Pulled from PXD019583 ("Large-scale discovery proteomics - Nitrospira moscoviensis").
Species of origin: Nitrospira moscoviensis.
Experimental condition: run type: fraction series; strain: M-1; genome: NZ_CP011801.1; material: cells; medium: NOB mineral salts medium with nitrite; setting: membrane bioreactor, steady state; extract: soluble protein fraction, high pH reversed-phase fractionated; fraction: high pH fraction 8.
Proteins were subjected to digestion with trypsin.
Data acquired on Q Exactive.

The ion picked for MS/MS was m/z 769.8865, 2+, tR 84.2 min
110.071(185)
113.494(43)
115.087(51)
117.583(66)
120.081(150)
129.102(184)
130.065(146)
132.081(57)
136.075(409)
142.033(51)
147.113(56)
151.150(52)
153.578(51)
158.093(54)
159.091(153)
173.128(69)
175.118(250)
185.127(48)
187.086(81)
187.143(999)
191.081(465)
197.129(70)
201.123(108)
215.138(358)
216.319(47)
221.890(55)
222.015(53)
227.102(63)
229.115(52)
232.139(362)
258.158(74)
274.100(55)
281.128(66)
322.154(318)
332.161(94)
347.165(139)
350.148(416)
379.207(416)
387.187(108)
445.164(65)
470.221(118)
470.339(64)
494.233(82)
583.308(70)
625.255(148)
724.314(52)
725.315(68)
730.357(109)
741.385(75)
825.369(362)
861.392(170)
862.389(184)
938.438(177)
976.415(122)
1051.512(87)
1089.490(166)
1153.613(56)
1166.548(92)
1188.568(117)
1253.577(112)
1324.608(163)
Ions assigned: a(2) (187.143); immonium Y (136.075); y(2) (232.139); y(7) (825.369); b(2) (215.138); y(1) (175.118); y(5) (625.255); y(3) (347.165); b(5)-H2O (470.221); internal TV (201.123); internal IASD (387.187); b(2)-H2O (197.129); b(6)-H2O (583.308); internal TV-CO (173.128); y(4)-NH3 (445.164); internal ASD (274.100); y(1)-NH3 (158.093); internal DL (229.115); internal IA (185.127)
Match: TIASDLITVYDDGR 99%
Molecular formula: C66H107N17O25; Calculated monoisotopic mass: 1537.7624 Da; Taxon: Nitrospira moscoviensis; Neutral mass: 1537.758 Da; Order not fixed by the main ion series: T1-I2, A3-I7, T8-V9, Y10-D11